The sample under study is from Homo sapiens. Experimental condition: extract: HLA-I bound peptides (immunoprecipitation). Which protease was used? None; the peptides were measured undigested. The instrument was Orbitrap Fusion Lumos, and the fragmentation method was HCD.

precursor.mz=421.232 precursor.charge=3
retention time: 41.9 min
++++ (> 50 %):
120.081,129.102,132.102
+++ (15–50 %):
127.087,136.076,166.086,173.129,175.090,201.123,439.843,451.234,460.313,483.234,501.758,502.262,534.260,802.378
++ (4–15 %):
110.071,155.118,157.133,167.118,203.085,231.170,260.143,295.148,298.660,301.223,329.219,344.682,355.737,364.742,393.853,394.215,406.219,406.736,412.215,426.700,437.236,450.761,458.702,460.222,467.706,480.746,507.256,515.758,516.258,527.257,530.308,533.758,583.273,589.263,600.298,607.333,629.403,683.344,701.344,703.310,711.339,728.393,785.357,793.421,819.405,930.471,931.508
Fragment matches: 132.102: y1, 231.170: y2, 460.313: y4, 931.508: y8, 530.308: y9++, 203.085: b2, 460.222: b4, 589.263: b5, 703.310: b6, 802.378: b7, 930.471: b8, 516.258: b9++, 785.357: b7-NH3, 507.256: b9-H2O++, 175.090: a2, 329.219: int VKT
Proposed peptide: AMKEENVKTVL, 0.99
Molecular formula: C54H96N14O18S | Intensity explained: 24% | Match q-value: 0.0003 | From protein: Carbamoyl-phosphate synthase [ammonia], mitochondrial (CPS1, P31327) | Species: Homo sapiens | Observed mass: 1260.674 Da